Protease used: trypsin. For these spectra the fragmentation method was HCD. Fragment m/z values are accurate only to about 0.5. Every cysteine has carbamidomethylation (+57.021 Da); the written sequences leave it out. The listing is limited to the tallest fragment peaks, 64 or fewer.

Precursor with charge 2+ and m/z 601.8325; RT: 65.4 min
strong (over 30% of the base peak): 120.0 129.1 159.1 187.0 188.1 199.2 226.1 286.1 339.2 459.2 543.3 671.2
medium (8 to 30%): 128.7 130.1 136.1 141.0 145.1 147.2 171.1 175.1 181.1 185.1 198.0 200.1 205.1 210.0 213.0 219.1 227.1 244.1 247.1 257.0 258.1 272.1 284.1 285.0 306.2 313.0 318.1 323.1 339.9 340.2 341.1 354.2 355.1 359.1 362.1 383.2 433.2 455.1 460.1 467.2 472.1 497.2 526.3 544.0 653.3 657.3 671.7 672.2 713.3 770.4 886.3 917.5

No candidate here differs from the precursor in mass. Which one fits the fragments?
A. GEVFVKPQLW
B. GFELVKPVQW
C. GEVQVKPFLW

A, GEVFVKPQLW. Per candidate, the matched b and y ions number 10 for A, 2 for B and 6 for C.

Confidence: 99%
Annotated peaks: y1 +W at 205.1, y2 +L at 318.1, y4 +PQ at 543.3, y5 +K at 671.2, y6 +V at 770.4, y7 +F at 917.5, y7²⁺ at 459.2, b2 +GE at 187.0, b3 +V at 286.1, b4 +F at 433.2, a3 at 258.1, Imm-F at 120.0